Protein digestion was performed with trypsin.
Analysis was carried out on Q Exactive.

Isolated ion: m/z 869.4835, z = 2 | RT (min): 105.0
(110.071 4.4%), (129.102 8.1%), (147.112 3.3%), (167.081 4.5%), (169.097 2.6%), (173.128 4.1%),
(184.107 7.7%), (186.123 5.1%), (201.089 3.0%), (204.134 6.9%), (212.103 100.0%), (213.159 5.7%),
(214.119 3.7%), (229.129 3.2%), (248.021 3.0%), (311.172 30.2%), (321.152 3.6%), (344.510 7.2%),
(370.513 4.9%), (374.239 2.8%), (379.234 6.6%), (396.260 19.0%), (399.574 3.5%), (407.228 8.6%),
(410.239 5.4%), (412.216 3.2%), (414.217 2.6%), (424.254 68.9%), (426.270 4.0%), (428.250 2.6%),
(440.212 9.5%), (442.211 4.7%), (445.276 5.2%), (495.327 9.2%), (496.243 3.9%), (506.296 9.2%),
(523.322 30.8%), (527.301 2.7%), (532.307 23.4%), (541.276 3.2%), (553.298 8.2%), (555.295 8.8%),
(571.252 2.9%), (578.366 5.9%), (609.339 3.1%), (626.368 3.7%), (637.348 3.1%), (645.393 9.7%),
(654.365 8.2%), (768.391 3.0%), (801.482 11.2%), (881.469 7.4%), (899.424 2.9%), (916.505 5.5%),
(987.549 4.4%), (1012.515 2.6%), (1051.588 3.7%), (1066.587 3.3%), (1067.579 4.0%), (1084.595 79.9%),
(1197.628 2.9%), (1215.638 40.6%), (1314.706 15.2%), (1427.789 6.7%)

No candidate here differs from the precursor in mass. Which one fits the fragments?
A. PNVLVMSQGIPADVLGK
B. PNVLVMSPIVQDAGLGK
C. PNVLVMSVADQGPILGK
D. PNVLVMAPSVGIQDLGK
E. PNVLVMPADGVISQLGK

E
Tally of matched b and y ions: 11 for A, 13 for B, 11 for C, 12 for D and 17 for E.

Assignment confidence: 0.99
Identified fragments: y1-H2O (129.102); y1 (147.112); int(PA) (169.097); a2 (184.107); y2-H2O (186.123); y2 (204.134); b2 (212.103); int(VL) (213.159); int(NV) (214.119); b3 (311.172); a4 (396.260); b4-NH3 (407.228); b4 (424.254); int(NVLV) (426.270); y4-NH3 (428.250); int(PADGV) (440.212); y4 (445.276); a5 (495.327); b5-NH3 (506.296); b5 (523.322); y5 (532.307); int(PADGVI) (553.298); a6 (626.368); y6 (645.393); b6 (654.365); y8 (801.482); y9 (916.505); y10 (987.549); y11-H2O (1066.587); y11-NH3 (1067.579); y11 (1084.595); y12-H2O (1197.628); y12 (1215.638); y13 (1314.706); y14 (1427.789)